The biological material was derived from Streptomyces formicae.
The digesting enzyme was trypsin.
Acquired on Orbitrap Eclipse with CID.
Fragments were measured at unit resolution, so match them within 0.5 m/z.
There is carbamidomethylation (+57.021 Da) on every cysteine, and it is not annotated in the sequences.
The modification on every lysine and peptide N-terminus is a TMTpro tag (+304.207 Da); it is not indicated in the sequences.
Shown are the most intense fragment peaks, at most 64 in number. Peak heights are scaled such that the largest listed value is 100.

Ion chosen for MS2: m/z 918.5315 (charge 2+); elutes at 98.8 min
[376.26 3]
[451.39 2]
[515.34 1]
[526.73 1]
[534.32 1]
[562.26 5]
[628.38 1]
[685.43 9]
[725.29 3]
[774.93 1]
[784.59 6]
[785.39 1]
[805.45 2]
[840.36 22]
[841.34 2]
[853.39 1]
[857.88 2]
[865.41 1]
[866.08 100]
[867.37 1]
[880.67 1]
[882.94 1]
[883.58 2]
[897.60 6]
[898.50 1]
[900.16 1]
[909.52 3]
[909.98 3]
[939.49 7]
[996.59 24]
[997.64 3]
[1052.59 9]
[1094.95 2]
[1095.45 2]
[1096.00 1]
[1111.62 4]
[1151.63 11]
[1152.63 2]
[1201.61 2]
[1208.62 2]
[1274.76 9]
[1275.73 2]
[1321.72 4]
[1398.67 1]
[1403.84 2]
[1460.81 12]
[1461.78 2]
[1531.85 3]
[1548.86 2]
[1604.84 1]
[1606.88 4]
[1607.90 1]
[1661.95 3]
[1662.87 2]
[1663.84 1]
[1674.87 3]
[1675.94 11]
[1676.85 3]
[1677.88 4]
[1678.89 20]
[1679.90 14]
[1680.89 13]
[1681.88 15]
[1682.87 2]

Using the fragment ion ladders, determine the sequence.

Precursor neutral mass is 1835.048 Da (m/z 918.5315, charge state 2+).

y ions: C-terminus first, starting mass water plus a proton (19.018):
y ion 515.34: +496.32 = a gap that this step does not resolve
y ion 628.38: +113.04 = L/I
y ion 685.43: +57.05 = G
y ion 784.59: +99.16 = V
y ion 897.60: +113.01 = L/I
y ion 996.59: +98.99 = V
y ion 1111.62: +115.03 = D
y ion 1274.76: +163.14 = Y
y ion 1460.81: +186.05 = possibly W, or A + D, or E + G, or S + V (order not shown)
Last y -> MH+ (whole peptide): 375.25 = A with the terminal +304.21

b series from the N-terminal end, starting value H+ (1.007):
b1 376.26: +375.25 = A with the terminal +304.21
b ion 562.26: +186.00 = possibly W, or A + D, or E + G, or S + V (order not shown)
b ion 725.29: +163.03 = Y
b ion 840.36: +115.07 = D
b ion 939.49: +99.13 = V
b ion 1052.59: +113.10 = L/I
b ion 1151.63: +99.04 = V
b ion 1208.62: +56.99 = G
b ion 1321.72: +113.10 = L/I
b ion 1548.86: +227.14 = possibly A + R, or L/I + N, or Q + V (order not shown)
b ion 1661.95: +113.09 = L/I
Interval from the last b ion to the full peptide (MH+ less H2O): 156.10 = R

Partial sequence: A(186.00 Da)YDVLVGL(227.14 Da)LR. Read L as L or I.

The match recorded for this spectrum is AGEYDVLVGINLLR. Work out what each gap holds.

GE accounts for the 186.00 gap (calc. 186.064).
NL accounts for the 227.14 gap (calc. 227.127).
Total: 1835.048 Da calculated, 1835.048 Da from the precursor.

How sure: firm, 99%
Fragment annotation:
- y4, 515.34
- y5, 628.38
- y6, 685.43
- y7, 784.59
- y8, 897.60
- y9, 996.59
- y10, 1111.62
- y11, 1274.76
- y13, 1460.81
- b1, 376.26
- b3, 562.26
- b4, 725.29
- b5, 840.36
- b6, 939.49
- b7, 1052.59
- b8, 1151.63
- b9, 1208.62
- b10, 1321.72
- b12, 1548.86
- b13, 1661.95
- b12-NH3, 1531.85
- a3, 534.32
- parent-H2O++, 909.52
- b5 M+1, 841.34
- y8 M+1, 898.50
- y9 M+1, 997.64
- b8 M+1, 1152.63
- y11 M+1, 1275.73
- y13 M+1, 1461.78
- b13 M+1, 1662.87